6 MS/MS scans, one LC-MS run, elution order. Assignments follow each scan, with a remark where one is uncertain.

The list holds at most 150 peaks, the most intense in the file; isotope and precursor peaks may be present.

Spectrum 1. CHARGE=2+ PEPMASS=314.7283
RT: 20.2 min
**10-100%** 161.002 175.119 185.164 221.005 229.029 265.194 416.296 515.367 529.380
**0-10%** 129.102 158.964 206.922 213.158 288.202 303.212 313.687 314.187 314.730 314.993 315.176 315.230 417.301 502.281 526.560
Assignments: nothing assigned
Top hit: no peptide assigned

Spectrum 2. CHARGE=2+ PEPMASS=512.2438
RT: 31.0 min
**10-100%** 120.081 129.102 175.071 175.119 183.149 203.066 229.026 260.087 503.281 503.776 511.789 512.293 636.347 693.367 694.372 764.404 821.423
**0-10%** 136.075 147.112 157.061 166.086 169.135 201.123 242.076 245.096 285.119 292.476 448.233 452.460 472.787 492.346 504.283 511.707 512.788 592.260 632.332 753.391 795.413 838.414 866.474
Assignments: nothing assigned
Top hit: no confident match

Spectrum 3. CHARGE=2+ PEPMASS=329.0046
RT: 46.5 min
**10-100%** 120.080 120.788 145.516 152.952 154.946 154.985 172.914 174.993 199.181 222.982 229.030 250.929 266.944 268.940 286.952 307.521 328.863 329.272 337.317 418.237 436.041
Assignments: nothing assigned
Top hit: unidentified

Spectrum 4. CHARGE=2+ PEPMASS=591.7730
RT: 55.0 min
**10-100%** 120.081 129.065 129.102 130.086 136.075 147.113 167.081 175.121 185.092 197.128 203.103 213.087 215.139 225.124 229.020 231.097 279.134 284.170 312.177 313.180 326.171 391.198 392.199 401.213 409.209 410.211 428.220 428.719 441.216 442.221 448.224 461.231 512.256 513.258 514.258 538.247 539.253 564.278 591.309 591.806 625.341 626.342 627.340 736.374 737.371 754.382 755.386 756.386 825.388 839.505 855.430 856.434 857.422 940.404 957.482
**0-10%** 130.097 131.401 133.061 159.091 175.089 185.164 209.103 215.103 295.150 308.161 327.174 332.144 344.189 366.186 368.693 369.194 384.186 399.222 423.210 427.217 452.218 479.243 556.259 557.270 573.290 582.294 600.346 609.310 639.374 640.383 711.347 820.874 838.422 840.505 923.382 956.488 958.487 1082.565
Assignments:
175.12,y1
940.40,y7
564.28,y4
401.21,y3
215.14,a2
225.12,b2-18
136.08,imm Y
825.39,y6
120.08,imm F
384.19,y3-17
711.35,y5
923.38,y7-17
Top hit: EIDNFYPER
Assignment confidence: 0.95
Close rivals: none found

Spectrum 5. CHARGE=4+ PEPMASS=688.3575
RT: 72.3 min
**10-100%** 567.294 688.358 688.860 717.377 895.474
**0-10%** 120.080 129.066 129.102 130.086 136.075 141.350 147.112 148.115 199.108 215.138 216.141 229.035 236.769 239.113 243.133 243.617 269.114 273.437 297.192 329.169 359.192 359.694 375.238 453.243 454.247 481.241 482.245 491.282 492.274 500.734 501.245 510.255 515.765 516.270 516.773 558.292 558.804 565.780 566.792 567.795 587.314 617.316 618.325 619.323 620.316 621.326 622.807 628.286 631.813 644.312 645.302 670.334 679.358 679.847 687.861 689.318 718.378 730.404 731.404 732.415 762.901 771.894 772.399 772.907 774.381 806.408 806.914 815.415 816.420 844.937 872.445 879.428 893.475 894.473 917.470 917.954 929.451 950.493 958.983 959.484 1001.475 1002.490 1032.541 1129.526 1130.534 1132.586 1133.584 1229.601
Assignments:
688.36,p(4+)
717.38,y7
359.19,y7(2+)
147.11,y1
959.48,b19-17(2+)
516.77,b11-17(2+)
718.38,y7 isotope
129.10,y1-18
958.98,b19-18(2+)
917.47,b18(2+)
1032.54,b11-17
120.08,imm F
359.69,y7(2+) isotope
491.28,y5
806.41,b16-18(2+)
130.09,y1-17
772.40,b15(2+) isotope
815.42,b16(2+)
774.38,y15-17(2+)
771.89,b15(2+)
620.32,y6
772.91,b15(2+) 2nd isotope
762.90,b15-18(2+)
806.91,b16-18(2+) isotope
148.12,y1 isotope
129.07,b2
Top hit: AGTIGQTHLLGHQLDSFGTVPESGSLK
Assignment confidence: 0.90
Close rivals: none found

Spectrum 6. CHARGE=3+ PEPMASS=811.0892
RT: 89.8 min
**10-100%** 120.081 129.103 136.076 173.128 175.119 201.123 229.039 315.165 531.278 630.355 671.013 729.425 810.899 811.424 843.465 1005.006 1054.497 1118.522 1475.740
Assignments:
630.36,y5
173.13,a2
843.47,y7
175.12,y1
201.12,b2
729.43,y6
315.17,b3
Top hit: SINDPEHPLTLEELNVVEQVR
Assignment confidence: 0.90
Close rivals: none found

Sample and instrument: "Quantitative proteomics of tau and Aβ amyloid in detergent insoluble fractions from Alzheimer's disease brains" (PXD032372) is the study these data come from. The sample was prepared from Homo sapiens. 1% sarkosyl extraction of frontal cortex, 100,000g pellet, trypsin or Lys-N digestion, stable isotope labelled standards, label-free LC-MS/MS on Orbitrap. The sample: material: frontal cortex; clinical group: Alzheimer's disease. The peptides come from proteins digested with trypsin. The instrument was Orbitrap Eclipse, and the fragmentation method was HCD.